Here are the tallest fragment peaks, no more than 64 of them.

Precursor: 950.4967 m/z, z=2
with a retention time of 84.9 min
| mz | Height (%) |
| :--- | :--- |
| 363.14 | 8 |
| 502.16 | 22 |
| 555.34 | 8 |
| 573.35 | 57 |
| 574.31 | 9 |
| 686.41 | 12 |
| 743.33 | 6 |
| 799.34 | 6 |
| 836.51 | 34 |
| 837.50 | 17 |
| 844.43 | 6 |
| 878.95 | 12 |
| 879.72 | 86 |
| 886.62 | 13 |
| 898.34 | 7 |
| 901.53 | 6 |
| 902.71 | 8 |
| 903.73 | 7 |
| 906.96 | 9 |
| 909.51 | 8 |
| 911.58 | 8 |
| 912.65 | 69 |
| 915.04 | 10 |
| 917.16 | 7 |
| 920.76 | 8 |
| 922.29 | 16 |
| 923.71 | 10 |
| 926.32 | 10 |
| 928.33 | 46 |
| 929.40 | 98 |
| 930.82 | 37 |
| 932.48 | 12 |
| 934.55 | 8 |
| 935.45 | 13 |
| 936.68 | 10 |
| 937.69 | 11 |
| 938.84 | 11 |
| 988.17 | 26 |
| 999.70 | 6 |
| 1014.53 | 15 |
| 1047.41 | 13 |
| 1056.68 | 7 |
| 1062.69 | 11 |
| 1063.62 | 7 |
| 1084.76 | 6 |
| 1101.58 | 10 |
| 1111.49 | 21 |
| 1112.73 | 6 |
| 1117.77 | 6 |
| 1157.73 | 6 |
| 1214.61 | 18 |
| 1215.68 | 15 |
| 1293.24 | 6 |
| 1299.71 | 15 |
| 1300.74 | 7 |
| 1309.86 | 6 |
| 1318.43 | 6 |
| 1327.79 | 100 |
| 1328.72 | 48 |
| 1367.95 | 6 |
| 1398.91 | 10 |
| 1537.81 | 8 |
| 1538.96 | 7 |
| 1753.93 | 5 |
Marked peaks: y3 (363.14), y5 (573.35), y6 (686.41), y8 (886.62), y9 (999.70), y10 (1056.68), y11 (1157.73), y13 (1398.91), y16++ (878.95), b4 (502.16), b6 (743.33), b7 (844.43), b8 (901.53), b9 (1014.53), b10 (1101.58), b11 (1214.61), b12 (1327.79), b14 (1537.81), b16 (1753.93), y5-H2O (555.34), a12 (1299.71), y5 M+1 (574.31), b11 M+1 (1215.68), b12 M+1 (1328.72), b14 M+1 (1538.96)
Best hit: C[+39.9949]RSDQLTGLSLLPLSEK (90%)
Mods: cyclised carbamidomethylation on C1 | Theoretical neutral mass: 1898.9772 Da | Bonds covered: 11 of 16 | Organism: Mus musculus | Neutral mass: 1898.979 Da | Order not fixed by the main ion series: R2-D4, Q5-L6, P13-L14, S15-E16

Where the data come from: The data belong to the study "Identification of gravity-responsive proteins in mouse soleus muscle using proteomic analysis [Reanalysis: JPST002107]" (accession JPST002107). The sample comes from Mus musculus. The sample: strain: C57BL/6J; material: soleus muscle; treatment: hindlimb unloading. The peptides result from digestion with trypsin. For these measurements the instrument was LTQ Orbitrap Elite. Low-resolution MS/MS; allow 0.5 m/z on fragment masses.